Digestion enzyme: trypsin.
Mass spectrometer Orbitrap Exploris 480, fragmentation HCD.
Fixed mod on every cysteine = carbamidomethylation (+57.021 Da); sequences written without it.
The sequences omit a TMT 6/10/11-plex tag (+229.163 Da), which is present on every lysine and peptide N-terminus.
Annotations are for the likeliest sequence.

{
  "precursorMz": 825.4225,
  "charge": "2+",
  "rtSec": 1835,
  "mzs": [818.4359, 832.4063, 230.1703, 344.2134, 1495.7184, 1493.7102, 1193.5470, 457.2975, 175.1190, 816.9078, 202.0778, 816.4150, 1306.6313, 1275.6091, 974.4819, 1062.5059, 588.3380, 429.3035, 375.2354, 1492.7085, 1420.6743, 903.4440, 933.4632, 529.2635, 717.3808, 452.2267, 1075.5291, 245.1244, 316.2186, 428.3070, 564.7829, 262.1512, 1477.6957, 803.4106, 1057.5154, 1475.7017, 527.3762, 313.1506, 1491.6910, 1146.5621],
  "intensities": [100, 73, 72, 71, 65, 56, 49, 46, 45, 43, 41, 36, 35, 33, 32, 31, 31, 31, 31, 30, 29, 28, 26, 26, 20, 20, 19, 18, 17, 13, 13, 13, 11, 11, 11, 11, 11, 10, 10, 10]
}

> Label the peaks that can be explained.
175.1190 [y1]; 230.1703 [whole tag]; 245.1244 [y2-17]; 262.1512 [y2]; 316.2186 [a1]; 344.2134 [b1]; 375.2354 [y3]; 429.3035 [a2]; 457.2975 [b2]; 588.3380 [b3]; 717.3808 [b4]; 816.4150 [p-18(2+)]; 816.9078 [p-17(2+)]; 818.4359 [y8]; 832.4063 [b5]; 903.4440 [b6]; 933.4632 [y9]; 974.4819 [b7]; 1057.5154 [b8-18]; 1062.5059 [y10]; 1075.5291 [b8]; 1146.5621 [b9]; 1193.5470 [y11]; 1275.6091 [b10]; 1306.6313 [y12]

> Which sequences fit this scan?
NLMEDAATAEISR, 0.99

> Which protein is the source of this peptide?
Malate synthase (AOB46_07565, A0A0N1KSM4, Chryseobacterium indologenes), residues 435 to 447; the same sequence is also encoded elsewhere (other genes: 2).

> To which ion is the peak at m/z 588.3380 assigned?
Assignment for m/z 588.3380: b3, i.e. the first 3 residues (NLM), charge 1+.

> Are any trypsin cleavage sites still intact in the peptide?
No.

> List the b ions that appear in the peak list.
b1, b2, b3, b4, b5, b6, b7, b8, b9 and b10.